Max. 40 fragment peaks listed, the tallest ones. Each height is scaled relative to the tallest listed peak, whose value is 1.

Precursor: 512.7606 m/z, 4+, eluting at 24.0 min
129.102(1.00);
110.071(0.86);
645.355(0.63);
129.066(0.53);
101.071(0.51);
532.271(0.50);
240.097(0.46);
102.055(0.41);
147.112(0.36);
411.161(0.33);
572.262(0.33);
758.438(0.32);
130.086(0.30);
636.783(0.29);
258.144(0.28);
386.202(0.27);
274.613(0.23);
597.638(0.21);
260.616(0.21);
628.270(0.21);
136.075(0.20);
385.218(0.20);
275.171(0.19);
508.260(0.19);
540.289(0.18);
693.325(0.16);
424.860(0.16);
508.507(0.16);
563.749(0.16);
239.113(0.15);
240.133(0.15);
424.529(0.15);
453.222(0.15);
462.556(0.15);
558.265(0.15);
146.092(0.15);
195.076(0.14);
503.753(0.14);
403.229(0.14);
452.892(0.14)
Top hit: QQGDHSLKEHELLEQQK with an M+1 precursor
Conf.: 90%
Calculated monoisotopic mass: 2046.0130 Da; Matched intensity: 73%; Cleavages seen: 8 of 16; Protein match: Splicing factor 3B subunit 2 (SF3B2, Q13435); Position in protein: 166-182; Neutral mass: 2047.013 Da (M+1 peak); Residues the ladder does not order: G3-D4, H5-E11
Assignments:
a1	101.071
Imm-E	102.055
Imm-H	110.071
y1-H2O	129.102
y1-NH3	130.086
y1	147.112
b2-H2O	239.113
b2-NH3	240.097
y2-NH3	258.144
b5-H2O++	274.613
y2	275.171
y3-H2O	385.218
y3-NH3	386.202
y3	403.229
b4-H2O	411.161
y4	532.271
y13+++	540.289
b10-NH3++	572.262
y15+++	597.638
b11-NH3++	636.783
y5	645.355
b12-NH3++	693.325
y6	758.438

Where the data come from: The sample under study is from Homo sapiens. Enzyme used for proteolysis: trypsin. These are HCD spectra.